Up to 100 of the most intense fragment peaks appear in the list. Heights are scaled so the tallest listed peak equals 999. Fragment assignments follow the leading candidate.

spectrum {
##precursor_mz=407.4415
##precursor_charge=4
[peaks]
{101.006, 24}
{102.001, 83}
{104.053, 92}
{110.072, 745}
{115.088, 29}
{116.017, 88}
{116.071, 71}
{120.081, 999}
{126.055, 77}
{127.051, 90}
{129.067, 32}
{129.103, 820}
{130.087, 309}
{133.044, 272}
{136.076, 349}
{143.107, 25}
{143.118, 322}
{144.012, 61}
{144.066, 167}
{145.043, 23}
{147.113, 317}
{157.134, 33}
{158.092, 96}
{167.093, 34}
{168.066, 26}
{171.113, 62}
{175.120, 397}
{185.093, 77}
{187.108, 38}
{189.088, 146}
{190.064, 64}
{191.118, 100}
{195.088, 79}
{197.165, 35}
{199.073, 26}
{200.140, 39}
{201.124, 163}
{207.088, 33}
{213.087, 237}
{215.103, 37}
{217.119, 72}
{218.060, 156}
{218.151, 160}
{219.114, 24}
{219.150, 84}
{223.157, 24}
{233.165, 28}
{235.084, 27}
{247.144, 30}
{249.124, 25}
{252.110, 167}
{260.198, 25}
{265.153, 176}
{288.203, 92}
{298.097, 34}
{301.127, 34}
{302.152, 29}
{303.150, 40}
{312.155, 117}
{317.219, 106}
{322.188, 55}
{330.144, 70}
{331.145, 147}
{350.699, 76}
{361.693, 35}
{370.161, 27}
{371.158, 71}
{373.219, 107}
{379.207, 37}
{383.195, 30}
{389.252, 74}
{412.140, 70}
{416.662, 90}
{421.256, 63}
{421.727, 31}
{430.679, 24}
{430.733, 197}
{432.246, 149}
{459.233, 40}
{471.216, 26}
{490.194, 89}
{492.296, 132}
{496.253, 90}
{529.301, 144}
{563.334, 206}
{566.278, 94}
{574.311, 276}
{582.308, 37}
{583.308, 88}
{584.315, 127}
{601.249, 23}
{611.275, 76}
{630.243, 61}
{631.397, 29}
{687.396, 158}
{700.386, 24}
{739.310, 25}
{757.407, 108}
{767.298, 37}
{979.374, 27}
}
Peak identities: immonium M at 104.053, immonium Y at 136.076, y1-17 at 158.092, y1 at 175.120, y2 at 288.203, y6(2+) at 373.219, y3 at 389.252, y7-18(2+) at 421.727, y7(2+) at 430.733, y8(2+) at 496.253, y10(2+) at 611.275, a6 at 739.310, b6 at 767.298
Possible identities:
* NYKDDMDREATIR 0.90
Modified residues: none
Molecular formula: C66H107N21O25S
Calculated monoisotopic mass: 1625.7468 Da
Error: -6.1 ppm
Matched intensity: 15%
Bonds covered: 7 of 12
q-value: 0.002
Likely interfering peptide: C[Carbamidomethyl]GIFAC[Carbamidomethyl]HNHPDVAK (4+, m/z 407.19): y1 at 147.113, b2 at 218.060, y2 at 218.151, y3 at 317.219, b3 at 331.145, y4 at 432.246, y5 at 529.301

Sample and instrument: The specimen is from Neurospora crassa. Recorded for this sample: strain: FGSC 2489; genotype: wild type; medium: Vogel's salts, pre-grown on 2% sucrose; treatment: cellobiose; dose: 0.5%; time: 2 minute. Proteolytic enzyme: trypsin. Measured on Q Exactive.